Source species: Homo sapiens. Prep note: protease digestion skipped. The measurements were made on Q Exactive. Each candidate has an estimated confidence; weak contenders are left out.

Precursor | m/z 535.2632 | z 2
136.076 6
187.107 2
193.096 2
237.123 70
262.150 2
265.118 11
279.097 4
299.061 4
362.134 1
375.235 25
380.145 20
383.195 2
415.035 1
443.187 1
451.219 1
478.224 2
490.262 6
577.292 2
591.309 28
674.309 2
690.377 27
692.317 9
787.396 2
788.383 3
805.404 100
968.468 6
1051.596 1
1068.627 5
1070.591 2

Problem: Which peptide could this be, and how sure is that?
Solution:
1. TYDVTDSRI - 99%

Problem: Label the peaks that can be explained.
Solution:
- imm. Y, 136.076
- a2, 237.123
- b2, 265.118
- int YD, 279.097
- b3-H2O, 362.134
- y3, 375.235
- b3, 380.145
- y4, 490.262
- y5, 591.309
- y6, 690.377
- y7-H2O, 787.396
- y7-NH3, 788.383
- y7, 805.404
- y8, 968.468

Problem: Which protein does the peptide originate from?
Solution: Pescadillo homolog (PES1, O00541), residues 365 to 373.

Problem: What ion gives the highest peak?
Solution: At m/z 805.404: y7, corresponding to the last 7 residues (DVTDSRI), charge 1+.

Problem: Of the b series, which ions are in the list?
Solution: b2 and b3.